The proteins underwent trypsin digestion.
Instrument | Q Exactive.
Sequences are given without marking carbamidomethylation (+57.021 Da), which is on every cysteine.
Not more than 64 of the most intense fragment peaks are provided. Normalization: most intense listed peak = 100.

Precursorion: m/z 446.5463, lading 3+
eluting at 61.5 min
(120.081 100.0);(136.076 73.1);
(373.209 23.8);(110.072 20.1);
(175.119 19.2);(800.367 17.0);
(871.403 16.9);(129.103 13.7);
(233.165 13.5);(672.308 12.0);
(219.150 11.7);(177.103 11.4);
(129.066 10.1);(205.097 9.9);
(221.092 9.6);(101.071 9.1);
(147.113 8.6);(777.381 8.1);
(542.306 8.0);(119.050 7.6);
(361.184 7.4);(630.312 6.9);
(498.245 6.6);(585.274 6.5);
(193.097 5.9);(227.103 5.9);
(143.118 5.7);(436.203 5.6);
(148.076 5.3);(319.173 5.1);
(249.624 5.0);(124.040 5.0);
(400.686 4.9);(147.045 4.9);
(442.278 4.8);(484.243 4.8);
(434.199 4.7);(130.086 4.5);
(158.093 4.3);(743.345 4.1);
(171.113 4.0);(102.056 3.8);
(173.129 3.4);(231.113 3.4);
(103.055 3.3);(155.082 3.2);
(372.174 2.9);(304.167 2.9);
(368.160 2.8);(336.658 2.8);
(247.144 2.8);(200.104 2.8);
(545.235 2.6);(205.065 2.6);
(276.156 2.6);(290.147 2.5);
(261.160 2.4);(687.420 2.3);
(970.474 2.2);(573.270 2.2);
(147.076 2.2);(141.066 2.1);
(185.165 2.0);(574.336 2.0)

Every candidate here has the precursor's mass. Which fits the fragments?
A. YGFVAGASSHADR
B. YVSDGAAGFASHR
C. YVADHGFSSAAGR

Selected: A, YGFVAGASSHADR. The b and y ions that match come to 17 for A, 1 for B and 1 for C.

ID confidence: very high, 99%
Ions assigned: 101.071 AG-CO internal, 110.072 imm(H), 120.081 imm(F), 129.066 AG internal, 136.076 imm(Y), 143.118 VA-CO internal, 158.093 y1-NH3, 171.113 VA internal, 175.119 y1, 177.103 GF-CO internal, 193.097 a2, 200.104 AGA internal, 205.097 GF internal, 219.150 FV-CO internal, 221.092 b2, 247.144 FV internal, 249.624 y4(2+), 290.147 y2, 304.167 GFV internal, 336.658 y6(2+), 361.184 y3, 368.160 b3, 372.174 y7(2+), 400.686 y8(2+), 436.203 y9(2+), 498.245 y4, 585.274 y5, 672.308 y6, 743.345 y7, 800.367 y8, 871.403 y9, 970.474 y10